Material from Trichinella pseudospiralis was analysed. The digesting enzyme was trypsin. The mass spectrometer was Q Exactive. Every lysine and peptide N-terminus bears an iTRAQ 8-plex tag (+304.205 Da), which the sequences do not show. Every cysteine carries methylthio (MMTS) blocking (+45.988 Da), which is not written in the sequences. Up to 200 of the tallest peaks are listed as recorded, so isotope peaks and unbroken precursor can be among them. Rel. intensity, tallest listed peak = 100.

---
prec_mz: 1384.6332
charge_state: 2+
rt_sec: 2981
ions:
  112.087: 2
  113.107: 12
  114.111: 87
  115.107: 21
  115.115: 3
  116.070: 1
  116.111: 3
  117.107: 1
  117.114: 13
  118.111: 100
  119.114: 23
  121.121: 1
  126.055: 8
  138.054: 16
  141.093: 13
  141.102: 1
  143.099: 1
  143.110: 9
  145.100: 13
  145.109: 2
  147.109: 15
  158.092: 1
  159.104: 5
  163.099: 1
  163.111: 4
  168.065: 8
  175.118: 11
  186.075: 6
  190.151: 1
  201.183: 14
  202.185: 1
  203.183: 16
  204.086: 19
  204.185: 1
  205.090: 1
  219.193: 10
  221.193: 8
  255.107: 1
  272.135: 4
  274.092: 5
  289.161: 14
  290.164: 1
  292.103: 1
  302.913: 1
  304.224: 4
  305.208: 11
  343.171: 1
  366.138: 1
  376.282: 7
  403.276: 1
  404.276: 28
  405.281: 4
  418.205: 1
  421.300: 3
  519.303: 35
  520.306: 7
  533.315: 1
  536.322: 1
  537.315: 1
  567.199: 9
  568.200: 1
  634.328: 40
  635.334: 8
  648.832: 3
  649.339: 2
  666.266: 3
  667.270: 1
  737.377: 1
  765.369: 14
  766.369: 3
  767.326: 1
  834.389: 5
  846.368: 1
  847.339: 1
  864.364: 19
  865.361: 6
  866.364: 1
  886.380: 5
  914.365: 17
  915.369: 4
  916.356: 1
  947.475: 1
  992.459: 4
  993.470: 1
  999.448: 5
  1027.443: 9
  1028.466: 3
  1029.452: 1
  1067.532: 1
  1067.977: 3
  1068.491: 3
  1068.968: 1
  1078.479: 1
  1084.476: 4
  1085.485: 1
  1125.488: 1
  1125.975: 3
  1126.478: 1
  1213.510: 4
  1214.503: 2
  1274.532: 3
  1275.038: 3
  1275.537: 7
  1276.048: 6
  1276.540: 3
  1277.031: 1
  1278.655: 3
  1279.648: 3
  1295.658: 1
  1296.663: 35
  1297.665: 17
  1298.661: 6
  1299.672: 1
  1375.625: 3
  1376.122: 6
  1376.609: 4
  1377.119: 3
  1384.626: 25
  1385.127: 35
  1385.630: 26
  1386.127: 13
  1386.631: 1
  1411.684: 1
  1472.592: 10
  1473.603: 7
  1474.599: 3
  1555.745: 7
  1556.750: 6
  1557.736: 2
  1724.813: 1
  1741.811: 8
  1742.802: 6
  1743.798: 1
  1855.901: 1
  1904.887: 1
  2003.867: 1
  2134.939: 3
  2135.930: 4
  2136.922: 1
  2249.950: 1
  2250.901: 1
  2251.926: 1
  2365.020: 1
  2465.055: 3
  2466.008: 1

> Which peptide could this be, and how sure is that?
VDDMCIGEGSDKPTVCENR [99%]

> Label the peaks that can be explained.
  112.087 imm R-NH3
  113.107 tag reporter
  114.111 tag reporter
  115.107 tag reporter
  115.115 tag reporter
  116.111 tag reporter
  117.107 tag reporter
  117.114 tag reporter
  118.111 tag reporter
  119.114 tag reporter
  121.121 tag reporter
  158.092 y1-NH3
  175.118 y1
  272.135 y2-NH3
  289.161 y2
  290.164 y2 13C
  376.282 a1
  404.276 b1
  405.281 b1 13C
  418.205 y3
  519.303 b2
  520.306 b2 13C
  567.199 y4
  568.200 y4 13C
  634.328 b3
  635.334 b3 13C
  666.266 y5
  667.270 y5 13C
  737.377 a4
  765.369 b4
  766.369 b4 13C
  767.326 y6
  834.389 y12-NH3++
  846.368 y7-H2O
  847.339 y7-NH3
  864.364 y7
  865.361 y7 13C
  866.364 y7 13C2
  914.365 b5
  915.369 b5 13C
  992.459 b13-H2O++
  1027.443 b6
  1067.977 y16++
  1084.476 b7
  1085.485 b7 13C
  1125.488 y17++
  1213.510 b8
  1214.503 b8 13C
  1278.655 y8-H2O
  1279.648 y8-NH3
  1296.663 y8
  1297.665 y8 13C
  1298.661 y8 13C2
  1299.672 y8 13C3
  1375.625 prec-H2O++
  1376.122 prec-H2O++ 13C
  1384.626 prec++
  1385.127 prec++ 13C
  1385.630 prec++ 13C2
  1386.127 prec++ 13C3
  1411.684 y9
  1472.592 b11
  1473.603 b11 13C
  1474.599 b11 13C2
  1555.745 y11
  1556.750 y11 13C
  1724.813 y13-NH3
  1741.811 y13
  1742.802 y13 13C
  1743.798 y13 13C2
  1904.887 b12
  2003.867 y15
  2134.939 y16
  2135.930 y16 13C
  2136.922 y16 13C2
  2249.950 y17
  2365.020 y18

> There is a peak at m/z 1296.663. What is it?
The ion at m/z 1296.663 is y8, corresponding to the last 8 residues (KPTVCENR), charge 1+.